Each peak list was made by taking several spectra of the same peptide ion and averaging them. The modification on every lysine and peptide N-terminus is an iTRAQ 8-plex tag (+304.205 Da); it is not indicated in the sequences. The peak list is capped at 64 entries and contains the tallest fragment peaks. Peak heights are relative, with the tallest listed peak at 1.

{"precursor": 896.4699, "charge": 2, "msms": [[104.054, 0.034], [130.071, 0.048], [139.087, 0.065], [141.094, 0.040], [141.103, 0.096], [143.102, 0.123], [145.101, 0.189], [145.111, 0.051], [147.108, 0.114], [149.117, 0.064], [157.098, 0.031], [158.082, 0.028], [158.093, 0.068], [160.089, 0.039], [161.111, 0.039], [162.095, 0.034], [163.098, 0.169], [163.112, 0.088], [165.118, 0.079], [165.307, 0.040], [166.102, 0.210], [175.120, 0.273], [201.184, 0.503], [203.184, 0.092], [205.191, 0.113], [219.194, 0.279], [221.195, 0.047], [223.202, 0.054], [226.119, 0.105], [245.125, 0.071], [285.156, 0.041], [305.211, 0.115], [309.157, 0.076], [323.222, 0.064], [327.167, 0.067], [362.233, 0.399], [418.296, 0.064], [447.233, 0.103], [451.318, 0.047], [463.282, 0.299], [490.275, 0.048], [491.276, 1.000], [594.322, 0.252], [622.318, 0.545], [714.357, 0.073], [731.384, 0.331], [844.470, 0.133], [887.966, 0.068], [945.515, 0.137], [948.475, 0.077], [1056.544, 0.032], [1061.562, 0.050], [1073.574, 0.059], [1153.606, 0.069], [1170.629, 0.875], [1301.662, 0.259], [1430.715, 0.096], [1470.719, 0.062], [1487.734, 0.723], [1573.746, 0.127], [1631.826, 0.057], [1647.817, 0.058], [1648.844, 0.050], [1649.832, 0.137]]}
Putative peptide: GEMPQTIGGGIGQSR
Confidence in the match: 99%
Modified residues: only the fixed ones; Monoisotopic mass: 1790.9252 Da; Share of listed intensity explained: 58%; Bond coverage: 9 of 14; Species: Escherichia coli
Peak identities:
175.120,y1
447.233,y4
731.384,y8
844.470,y9
945.515,y10
1073.574,y11
1170.629,y12
1301.662,y13
1430.715,y14
362.233,b1
491.276,b2
622.318,b3
948.475,b6
1061.562,b7
158.093,y1-NH3
245.125,y2-NH3
714.357,y8-NH3
1056.544,y11-NH3
1153.606,y12-NH3
463.282,a2
594.322,a3
887.966,prec-NH3 2+
226.119,internal PQ
285.156,internal IGGG
309.157,internal PQT-H2O
327.167,internal PQT
104.054,immonium M
305.211,tag ion

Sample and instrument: The sample is from Escherichia coli. The method of fragmentation was HCD.